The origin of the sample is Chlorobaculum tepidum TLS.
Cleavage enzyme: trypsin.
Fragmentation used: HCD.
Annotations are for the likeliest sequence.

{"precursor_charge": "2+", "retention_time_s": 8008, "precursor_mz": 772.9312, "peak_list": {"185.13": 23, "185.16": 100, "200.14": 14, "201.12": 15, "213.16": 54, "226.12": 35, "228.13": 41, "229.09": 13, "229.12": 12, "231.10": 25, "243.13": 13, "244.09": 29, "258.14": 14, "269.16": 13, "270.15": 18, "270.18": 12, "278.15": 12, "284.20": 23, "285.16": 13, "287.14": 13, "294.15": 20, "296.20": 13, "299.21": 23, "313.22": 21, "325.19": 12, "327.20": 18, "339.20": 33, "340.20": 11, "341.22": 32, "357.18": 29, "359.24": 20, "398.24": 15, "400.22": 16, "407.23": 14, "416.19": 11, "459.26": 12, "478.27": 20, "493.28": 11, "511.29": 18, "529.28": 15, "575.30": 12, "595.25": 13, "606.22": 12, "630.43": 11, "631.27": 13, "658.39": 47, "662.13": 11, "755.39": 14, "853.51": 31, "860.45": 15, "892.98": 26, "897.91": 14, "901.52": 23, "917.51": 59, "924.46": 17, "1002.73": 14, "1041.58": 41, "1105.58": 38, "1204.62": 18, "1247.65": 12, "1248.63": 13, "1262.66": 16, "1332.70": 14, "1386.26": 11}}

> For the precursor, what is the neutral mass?
Take the m/z, subtract 1.00728, multiply what remains by 2, and you get 1543.848 Da.

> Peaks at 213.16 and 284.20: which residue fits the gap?
That is a gap of 71.04, so it matches alanine (A) (residue mass 71.04).

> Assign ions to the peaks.
- y2, 294.15
- y3, 407.23
- y4, 478.27
- y8, 917.51
- y8++, 459.26
- y10, 1105.58
- y13, 1332.70
- b2, 213.16
- b3, 284.20
- b4, 341.22
- y8-CH4SO, 853.51
- y10-CH4SO, 1041.58
- a2, 185.16
- a4, 313.22
- internal VAG, 228.13
- internal AGVG, 285.16
- internal VAGV, 327.20
- internal PQL, 339.20
- internal PQLTA, 511.29

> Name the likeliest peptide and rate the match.
IVAGVGMPQLTAIM[+15.9949]K
Assignment confidence: almost certain
Also possible: none found

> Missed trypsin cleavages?
None were missed.

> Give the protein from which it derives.
Inosine-5'-monophosphate dehydrogenase (guaB, Q8KCW4), residues 312 to 326.

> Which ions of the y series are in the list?
y2, y3, y4, y8, y10 and y13.